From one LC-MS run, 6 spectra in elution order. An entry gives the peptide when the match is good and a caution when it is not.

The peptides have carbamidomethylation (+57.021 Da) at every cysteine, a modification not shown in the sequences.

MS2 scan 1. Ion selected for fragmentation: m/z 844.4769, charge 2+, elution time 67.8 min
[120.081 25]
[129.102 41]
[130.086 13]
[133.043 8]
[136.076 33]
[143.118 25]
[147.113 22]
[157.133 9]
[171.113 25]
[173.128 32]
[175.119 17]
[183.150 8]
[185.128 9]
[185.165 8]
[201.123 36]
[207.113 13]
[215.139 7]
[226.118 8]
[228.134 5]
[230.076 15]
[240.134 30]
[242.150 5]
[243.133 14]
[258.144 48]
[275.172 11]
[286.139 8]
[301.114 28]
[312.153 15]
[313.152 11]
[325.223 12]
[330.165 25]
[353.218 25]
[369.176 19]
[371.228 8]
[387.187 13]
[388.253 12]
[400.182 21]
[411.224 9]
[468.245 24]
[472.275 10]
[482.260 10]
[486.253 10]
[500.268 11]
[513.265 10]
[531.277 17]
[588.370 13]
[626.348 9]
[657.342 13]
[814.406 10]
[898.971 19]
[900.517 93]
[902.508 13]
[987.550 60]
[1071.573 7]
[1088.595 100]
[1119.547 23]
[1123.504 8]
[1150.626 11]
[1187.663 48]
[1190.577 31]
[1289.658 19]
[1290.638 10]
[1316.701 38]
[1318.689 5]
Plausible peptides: {"GISIEVTSPSQSLLQK isolated at M+1": "90%"}
Formula: C73H127N19O26; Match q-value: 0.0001; Taxon: Nasonia vitripennis
Matched peaks: 147.113 (y1); 275.172 (y2); 388.253 (y3); 588.370 (y5); 900.517 (y8); 987.550 (y9); 1088.595 (y10); 1187.663 (y11); 1316.701 (y12); 171.113 (b2); 258.144 (b3); 371.228 (b4); 500.268 (b5); 129.102 (y1-H2O); 130.086 (y1-NH3); 1071.573 (y10-NH3); 240.134 (b3-H2O); 353.218 (b4-H2O); 482.260 (b5-H2O); 143.118 (a2); 472.275 (a5); 173.128 (IS-CO internal); 201.123 (IS internal); 215.139 (IE-CO internal); 242.150 (LQ internal); 243.133 (IE internal); 286.139 (TSP internal); 312.153 (SIE-H2O internal); 313.152 (PSQ internal); 330.165 (SIE internal); 400.182 (SPSQ internal); 513.265 (PSQSL internal); 626.348 (PSQSLL internal)

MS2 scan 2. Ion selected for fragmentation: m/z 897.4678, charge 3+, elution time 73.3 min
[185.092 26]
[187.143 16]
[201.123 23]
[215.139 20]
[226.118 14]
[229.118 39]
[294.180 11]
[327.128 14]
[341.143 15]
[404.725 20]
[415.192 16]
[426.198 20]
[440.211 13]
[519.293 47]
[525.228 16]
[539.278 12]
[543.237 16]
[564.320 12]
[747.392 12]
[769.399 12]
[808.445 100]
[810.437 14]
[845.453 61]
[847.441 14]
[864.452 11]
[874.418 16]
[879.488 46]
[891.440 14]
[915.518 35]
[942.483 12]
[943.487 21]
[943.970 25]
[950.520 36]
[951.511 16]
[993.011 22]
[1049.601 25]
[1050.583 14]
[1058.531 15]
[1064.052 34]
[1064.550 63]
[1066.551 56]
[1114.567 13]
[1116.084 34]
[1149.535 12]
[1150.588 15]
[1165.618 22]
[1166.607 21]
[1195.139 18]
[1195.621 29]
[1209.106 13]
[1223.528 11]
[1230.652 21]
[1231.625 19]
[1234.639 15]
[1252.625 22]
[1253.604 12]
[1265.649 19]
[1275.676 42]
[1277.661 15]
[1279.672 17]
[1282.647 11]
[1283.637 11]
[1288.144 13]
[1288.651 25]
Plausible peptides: {"IDAGTVFVNTYNKTDVAAPFGGFKR isolated at M+2": "99%"}
Formula: C123H186N32O36; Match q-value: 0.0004; Taxon: Nasonia vitripennis
Matched peaks: 564.320 (y5); 808.445 (y7); 404.725 (y7^2); 879.488 (y8); 950.520 (y9); 1049.601 (y10); 1265.649 (y12); 943.487 (y17^2); 993.011 (y18^2); 1066.551 (y19^2); 1116.084 (y20^2); 1166.607 (y21^2); 1195.139 (y22^2); 1230.652 (y23^2); 1288.144 (y24^2); 229.118 (b2); 440.211 (b5-H2O); 539.278 (b6-H2O); 201.123 (a2); 1288.651 (y24^2 iso1)

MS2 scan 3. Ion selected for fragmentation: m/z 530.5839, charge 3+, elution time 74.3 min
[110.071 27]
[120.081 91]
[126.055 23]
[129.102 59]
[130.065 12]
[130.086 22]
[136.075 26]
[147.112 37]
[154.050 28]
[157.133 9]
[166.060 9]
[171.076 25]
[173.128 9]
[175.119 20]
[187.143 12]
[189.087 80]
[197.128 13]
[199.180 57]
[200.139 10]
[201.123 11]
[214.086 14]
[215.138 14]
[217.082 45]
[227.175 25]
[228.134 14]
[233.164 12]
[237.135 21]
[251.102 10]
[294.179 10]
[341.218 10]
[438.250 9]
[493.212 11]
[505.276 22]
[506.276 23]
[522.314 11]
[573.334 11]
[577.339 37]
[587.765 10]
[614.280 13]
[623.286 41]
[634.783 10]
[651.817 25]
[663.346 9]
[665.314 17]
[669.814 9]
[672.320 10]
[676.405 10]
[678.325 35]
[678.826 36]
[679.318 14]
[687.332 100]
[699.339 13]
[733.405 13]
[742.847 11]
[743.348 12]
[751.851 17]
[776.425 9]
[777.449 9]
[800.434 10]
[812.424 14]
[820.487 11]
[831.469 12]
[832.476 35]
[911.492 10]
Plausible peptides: {"SEASGETISLPSVFK and a calcium ion in place of two protons (+37.947 Da), position not fixed by the fragments": "90%"}
Taxon: Nasonia vitripennis
Matched peaks: 147.112 (y1); 294.179 (y2); 197.128 (y3^2); 577.339 (y5); 777.449 (y7); 651.817 (y12^2); 687.332 (y13^2); 751.851 (y14^2); 217.082 (b2); 129.102 (y1-H2O); 130.086 (y1-NH3); 678.325 (y13-H2O^2); 678.826 (y13-NH3^2); 742.847 (y14-H2O^2); 743.348 (y14-NH3^2); 189.087 (a2); 173.128 (IS-CO internal); 187.143 (TI-CO internal); 201.123 (IS internal); 215.138 (TI internal); 120.081 (F immonium)

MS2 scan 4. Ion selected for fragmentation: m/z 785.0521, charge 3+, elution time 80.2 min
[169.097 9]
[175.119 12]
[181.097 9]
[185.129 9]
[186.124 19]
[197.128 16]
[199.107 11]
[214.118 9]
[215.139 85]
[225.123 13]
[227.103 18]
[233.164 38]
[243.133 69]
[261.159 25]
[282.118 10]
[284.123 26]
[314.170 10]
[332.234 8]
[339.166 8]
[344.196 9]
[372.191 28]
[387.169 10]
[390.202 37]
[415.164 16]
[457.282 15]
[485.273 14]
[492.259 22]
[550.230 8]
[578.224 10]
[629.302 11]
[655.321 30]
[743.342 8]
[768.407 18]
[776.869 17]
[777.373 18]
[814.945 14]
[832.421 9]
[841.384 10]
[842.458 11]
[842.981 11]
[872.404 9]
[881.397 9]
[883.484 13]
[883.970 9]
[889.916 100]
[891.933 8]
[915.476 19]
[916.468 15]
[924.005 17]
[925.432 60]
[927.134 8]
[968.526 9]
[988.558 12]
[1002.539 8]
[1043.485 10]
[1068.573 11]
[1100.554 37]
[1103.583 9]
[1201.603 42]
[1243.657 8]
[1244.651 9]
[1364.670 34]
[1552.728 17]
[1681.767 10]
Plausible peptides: {"ELFIAPEGMYTGQFLYCGKK isolated at M+1": "99%"}
Formula: C109H162N24O30S2; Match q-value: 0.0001; Taxon: Nasonia vitripennis
Matched peaks: 492.259 (y4); 655.321 (y5); 768.407 (y6); 915.476 (y7); 1100.554 (y9); 1201.603 (y10); 1364.670 (y11); 1552.728 (y13); 776.869 (y13^2); 1681.767 (y14); 841.384 (y14^2); 889.916 (y15^2); 925.432 (y16^2); 243.133 (b2); 390.202 (b3); 881.397 (y15-NH3^2); 225.123 (b2-H2O); 372.191 (b3-H2O); 485.273 (b4-H2O); 215.139 (a2); 169.097 (AP internal); 185.129 (IA internal); 186.124 (GK internal); 199.107 (PE-CO internal); 227.103 (PE internal); 233.164 (LF-CO internal); 261.159 (LF internal); 284.123 (PEG internal); 415.164 (PEGM internal); 578.224 (PEGMY internal); 777.373 (y13^2 iso1)

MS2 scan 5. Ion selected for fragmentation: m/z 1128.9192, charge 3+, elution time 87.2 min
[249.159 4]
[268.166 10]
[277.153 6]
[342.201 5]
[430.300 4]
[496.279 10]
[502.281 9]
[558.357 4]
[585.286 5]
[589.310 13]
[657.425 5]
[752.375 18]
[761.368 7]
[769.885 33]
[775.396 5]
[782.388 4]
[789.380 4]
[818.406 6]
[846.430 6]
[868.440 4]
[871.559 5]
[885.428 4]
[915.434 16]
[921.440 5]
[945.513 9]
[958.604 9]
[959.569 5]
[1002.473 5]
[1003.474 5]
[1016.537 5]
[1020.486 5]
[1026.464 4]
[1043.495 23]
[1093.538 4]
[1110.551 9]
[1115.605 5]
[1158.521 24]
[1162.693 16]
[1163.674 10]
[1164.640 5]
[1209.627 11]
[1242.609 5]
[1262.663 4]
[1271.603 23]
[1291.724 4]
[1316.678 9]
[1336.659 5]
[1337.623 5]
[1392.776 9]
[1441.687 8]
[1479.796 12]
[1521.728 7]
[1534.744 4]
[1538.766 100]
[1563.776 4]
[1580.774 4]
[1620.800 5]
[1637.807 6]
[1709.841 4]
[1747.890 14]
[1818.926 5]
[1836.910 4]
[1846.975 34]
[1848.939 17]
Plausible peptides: {"LYVSENNTVATSGLVNNQSTEGFSTIVQALVK isolated at M+1": "75%", "LYVSENNTVATSGLVN(+0.98)NQSTEGFSTIVQALVK": "5%", "LYVSENNTVATSGLVNN(+0.98)QSTEGFSTIVQALVK": "5%"}
The extra dalton could be deamidation or an isotope peak.
Taxon: Nasonia vitripennis
Matched peaks (top candidate): 430.300 (y4); 558.357 (y5); 657.425 (y6); 871.559 (y8); 958.604 (y9); 1162.693 (y11); 1291.724 (y12); 1392.776 (y13); 1479.796 (y14); 277.153 (b2); 921.440 (b8); 1020.486 (b9); 1336.659 (b13); 1818.926 (y17-NH3); 1002.473 (b9-H2O); 1003.474 (b9-NH3); 249.159 (a2)
Apparently also in the isolation window: LLDQDFGIGLHPEQLAVPGILDQYYSPMVR [z=3] - 342.201 (b3); 502.281 (y4); 585.286 (b5); 589.310 (y5); 752.375 (y6); 789.380 (b7); 915.434 (y7); 1043.495 (y8); 1158.521 (y9); 1209.627 (b11); 1271.603 (y10); 1538.766 (y13); 1563.776 (b14); 1747.890 (b16); 1846.975 (b17)

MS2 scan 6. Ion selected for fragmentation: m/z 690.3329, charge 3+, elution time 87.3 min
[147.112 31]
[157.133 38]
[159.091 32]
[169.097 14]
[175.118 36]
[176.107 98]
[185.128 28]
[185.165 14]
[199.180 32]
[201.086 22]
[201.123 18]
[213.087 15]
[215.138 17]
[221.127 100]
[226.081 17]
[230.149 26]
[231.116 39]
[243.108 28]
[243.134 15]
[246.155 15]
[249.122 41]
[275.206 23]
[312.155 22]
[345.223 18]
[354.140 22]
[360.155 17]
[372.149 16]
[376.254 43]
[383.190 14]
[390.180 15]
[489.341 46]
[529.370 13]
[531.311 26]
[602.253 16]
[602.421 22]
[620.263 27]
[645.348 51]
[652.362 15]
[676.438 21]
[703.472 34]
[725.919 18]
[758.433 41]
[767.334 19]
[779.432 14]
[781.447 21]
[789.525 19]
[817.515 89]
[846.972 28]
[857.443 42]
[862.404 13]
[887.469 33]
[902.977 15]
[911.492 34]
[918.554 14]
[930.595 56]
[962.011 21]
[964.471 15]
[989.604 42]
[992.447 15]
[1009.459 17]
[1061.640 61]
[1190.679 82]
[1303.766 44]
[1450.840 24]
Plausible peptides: {"ESLAEFFGDNAELNWVAR isolated at M+1": "90%"}
Formula: C93H134N24O30; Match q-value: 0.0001; Taxon: Nasonia vitripennis
Matched peaks: 175.118 (y1); 246.155 (y2); 345.223 (y3); 645.348 (y5); 758.433 (y6); 887.469 (y7); 312.155 (b3-H2O); 383.190 (b4-H2O); 159.091 (W immonium)

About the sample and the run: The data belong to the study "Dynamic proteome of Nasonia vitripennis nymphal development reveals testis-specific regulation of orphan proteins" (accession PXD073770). Taxonomy: Nasonia vitripennis. Digested with trypsin. Data were collected on Q Exactive HF.